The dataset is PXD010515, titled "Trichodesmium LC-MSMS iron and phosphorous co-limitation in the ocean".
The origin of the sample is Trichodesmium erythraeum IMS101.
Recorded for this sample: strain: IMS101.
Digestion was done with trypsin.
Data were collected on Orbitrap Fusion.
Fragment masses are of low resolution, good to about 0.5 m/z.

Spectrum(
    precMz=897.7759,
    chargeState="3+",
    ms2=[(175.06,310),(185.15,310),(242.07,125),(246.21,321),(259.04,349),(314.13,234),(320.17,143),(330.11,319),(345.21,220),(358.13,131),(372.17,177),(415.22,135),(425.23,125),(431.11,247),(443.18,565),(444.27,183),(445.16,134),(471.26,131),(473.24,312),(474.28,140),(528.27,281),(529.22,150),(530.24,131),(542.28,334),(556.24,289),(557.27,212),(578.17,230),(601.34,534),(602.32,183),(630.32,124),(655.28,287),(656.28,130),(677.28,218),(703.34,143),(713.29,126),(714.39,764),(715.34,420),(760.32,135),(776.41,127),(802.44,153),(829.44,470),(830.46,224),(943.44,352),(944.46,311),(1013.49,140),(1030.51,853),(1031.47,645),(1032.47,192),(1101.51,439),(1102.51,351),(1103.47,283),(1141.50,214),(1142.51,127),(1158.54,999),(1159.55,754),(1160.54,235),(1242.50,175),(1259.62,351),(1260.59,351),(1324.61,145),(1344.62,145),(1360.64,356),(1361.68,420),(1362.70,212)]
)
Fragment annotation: [(175.06, "y1"), (246.21, "y2"), (345.21, "y3"), (473.24, "y4"), (601.34, "y5"), (714.39, "y6"), (829.44, "y7"), (943.44, "y8"), (1030.51, "y9"), (1101.51, "y10"), (1158.54, "y11"), (1259.62, "y12"), (630.32, "y12^2"), (1360.64, "y13"), (185.15, "b2"), (314.13, "b3"), (443.18, "b4"), (556.24, "b5"), (655.28, "b6"), (802.44, "b7"), (1013.49, "y9-NH3"), (1141.50, "y11-NH3"), (425.23, "b4-H2O"), (528.27, "a5"), (415.22, "a4 or y7^2"), (444.27, "b4 iso1"), (602.32, "y5 iso1"), (656.28, "b6 iso1"), (715.34, "y6 iso1"), (830.46, "y7 iso1"), (1031.47, "y9 iso1"), (1102.51, "y10 iso1"), (1142.51, "y11-NH3 iso1"), (1159.55, "y11 iso1"), (1260.59, "y12 iso1")]
Leading candidate: LAEEIVFGDEEVTTGASNDLQQVAR (confident)
Calculated mass: 2690.3035 Da
Intensity explained: 68%
Cleavages seen: 19 of 24
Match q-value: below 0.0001
Protein: ATP-dependent zinc metalloprotease FtsH (ftsH, Q10Y67)
Protein positions: 483-507
Protein's organism: Trichodesmium erythraeum
Residues whose order the peaks leave open: L1-A2, G8-V12